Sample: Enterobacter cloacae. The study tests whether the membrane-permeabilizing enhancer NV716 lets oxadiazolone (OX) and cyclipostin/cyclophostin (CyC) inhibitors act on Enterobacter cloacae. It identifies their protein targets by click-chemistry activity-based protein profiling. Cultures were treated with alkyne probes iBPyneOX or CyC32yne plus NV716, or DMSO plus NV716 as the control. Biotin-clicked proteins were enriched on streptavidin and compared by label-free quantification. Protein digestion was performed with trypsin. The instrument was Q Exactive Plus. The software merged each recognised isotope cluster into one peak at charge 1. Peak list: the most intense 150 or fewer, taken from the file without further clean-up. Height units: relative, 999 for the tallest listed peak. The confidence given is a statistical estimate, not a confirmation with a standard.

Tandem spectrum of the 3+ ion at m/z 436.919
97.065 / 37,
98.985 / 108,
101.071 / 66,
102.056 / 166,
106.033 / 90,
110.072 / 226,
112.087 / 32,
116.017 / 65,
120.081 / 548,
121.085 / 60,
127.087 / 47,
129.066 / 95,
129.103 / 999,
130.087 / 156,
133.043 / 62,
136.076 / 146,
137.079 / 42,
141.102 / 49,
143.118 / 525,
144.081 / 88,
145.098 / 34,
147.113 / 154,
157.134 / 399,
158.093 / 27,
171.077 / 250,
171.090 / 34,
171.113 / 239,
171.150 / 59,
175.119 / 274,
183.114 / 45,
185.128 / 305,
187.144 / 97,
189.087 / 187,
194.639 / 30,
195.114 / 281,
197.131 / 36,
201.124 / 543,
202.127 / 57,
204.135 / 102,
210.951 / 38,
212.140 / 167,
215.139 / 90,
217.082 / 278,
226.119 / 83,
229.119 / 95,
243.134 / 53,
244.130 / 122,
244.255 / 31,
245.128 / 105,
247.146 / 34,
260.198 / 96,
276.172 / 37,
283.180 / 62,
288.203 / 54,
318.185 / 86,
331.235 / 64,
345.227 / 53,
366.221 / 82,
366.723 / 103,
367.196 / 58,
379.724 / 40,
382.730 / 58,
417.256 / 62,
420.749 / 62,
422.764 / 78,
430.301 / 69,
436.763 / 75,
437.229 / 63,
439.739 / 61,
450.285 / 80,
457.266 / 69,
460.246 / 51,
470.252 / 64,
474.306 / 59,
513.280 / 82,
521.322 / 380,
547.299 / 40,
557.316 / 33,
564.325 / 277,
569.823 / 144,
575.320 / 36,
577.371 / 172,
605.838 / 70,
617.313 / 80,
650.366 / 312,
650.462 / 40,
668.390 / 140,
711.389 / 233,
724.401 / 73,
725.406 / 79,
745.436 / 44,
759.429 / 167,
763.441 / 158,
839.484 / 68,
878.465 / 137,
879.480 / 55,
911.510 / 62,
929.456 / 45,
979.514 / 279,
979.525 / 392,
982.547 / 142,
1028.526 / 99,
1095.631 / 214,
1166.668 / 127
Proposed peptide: VALADKFFAK(carb)R
Conf.: 75%
Next best: something unlisted - 25%
Neutral mass: 1307.735 Da
Ions assigned: immonium R-NH3 112.087, immonium F 120.081, immonium F isotope 121.085, a2 143.118, y1-NH3 158.093, b2 171.113, y1 175.119, y3 417.256, y8++ 513.280, y4-NH3 547.299, y4 564.325, y9++ 569.823, y5 711.389, y6 839.484